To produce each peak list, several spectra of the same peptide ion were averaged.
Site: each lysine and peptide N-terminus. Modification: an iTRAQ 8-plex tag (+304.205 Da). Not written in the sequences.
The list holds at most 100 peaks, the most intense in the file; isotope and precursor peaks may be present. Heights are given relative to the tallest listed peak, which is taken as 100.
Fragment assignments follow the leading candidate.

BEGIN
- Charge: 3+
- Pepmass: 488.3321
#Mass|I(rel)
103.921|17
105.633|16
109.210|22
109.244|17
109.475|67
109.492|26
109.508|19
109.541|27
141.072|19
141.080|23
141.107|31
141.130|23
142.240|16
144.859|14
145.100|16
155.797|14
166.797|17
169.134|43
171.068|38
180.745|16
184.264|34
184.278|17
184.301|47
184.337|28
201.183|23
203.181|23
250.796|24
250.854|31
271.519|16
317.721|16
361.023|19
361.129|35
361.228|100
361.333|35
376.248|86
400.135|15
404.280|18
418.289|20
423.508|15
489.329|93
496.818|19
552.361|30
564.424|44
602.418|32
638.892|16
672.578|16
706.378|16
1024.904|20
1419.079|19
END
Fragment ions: 552.36 = y2 +TK, 376.25 = b1 +A, 602.42 = b3 +LL
Best hit: ALLLPVTK
Match confidence: 90%
Mods: only the fixed ones
Chemical formula: C55[13C]14H123N15[15N]2O16
Theoretical neutral mass: 1461.9744 Da
Backbone bonds with an ion: 3 of 7

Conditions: Organism(s): Arabidopsis thaliana. Peptide fragmentation: HCD.